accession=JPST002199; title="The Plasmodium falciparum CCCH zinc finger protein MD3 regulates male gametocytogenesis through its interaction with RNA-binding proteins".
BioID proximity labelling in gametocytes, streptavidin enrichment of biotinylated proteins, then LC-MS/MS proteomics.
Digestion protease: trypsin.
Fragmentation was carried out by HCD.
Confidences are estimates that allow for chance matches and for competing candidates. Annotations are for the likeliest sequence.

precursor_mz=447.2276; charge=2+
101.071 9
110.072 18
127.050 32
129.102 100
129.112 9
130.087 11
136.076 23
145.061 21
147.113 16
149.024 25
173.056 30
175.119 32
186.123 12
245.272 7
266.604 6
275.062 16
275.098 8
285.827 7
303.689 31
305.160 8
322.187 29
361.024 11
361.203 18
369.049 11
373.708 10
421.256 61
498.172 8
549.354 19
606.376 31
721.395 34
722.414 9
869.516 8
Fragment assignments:
129.112 → imm R
145.061 → a2
173.056 → b2
175.119 → y1
186.123 → GK internal
303.689 → y5 2+
305.160 → y2-NH3
322.187 → y2
361.203 → y6 2+
421.256 → y3
549.354 → y4
606.376 → y5
721.395 → y6
ID: GDDGKVFR (secure, 99%)
Modifications: none
Chemical formula: C38H60N12O13
Theoretical neutral mass: 892.4403 Da
Share of listed intensity explained: 50%
Precursor neutral mass: 892.441 Da
Cleavage: one end was not made by the enzyme